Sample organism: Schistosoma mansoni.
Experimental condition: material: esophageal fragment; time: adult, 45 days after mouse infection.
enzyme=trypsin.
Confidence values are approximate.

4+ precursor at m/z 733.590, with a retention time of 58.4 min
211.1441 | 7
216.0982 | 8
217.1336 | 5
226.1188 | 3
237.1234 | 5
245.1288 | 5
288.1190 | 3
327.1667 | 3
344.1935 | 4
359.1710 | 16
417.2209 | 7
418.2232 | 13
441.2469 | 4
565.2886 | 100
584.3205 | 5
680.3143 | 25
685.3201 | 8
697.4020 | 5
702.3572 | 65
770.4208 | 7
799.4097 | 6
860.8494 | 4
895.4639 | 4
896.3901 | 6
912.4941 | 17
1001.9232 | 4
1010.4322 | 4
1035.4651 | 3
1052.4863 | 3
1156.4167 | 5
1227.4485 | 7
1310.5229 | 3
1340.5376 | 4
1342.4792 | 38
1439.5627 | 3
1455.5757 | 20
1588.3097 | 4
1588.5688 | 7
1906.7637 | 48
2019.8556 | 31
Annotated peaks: 418.2232 (y3+ +GWR), 565.2886 (y4+ +F), 680.3143 (y5+ +D), 896.3901 (y7+ +TD), 1052.4863 (y8+ +R), 860.8494 (y13++), 1906.7637 (y15+ +GE), 2019.8556 (y16+ +L), 1010.4322 (y16++), 216.0982 (b2+ +TN), 344.1935 (b3+ +K), 441.2469 (b4+ +P), 702.3572 (b6+ +FN), 799.4097 (b7+ +P), 912.4941 (b8+ +L), 1035.4651 (y8-NH3+), 1310.5229 (y10-NH3+), 1439.5627 (y11-NH3+), 1001.9232 (y16-NH3++), 327.1667 (b3-NH3+), 895.4639 (b8-NH3+), 211.1441 (int(PL)), 217.1336 (int(PF-CO)), 245.1288 (int(PF)), 288.1190 (int(GET)), 359.1710 (int(PFN))
Peptide candidates:
1. TNKPFNPLLGETYEC[Carbamidomethyl]DRTDDFGWR, secure, 99%
Modifications: carbamidomethylation on C15
Elemental formula: C129H187N35O42S
Calculated monoisotopic mass: 2930.3294 Da
Intensity explained: 76%
Cleavages seen: 13 of 23
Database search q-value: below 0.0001
Residues whose order the peaks leave open: T1-N2, F5-N6, G10-E11, T12-D16, T18-D19, G22-R24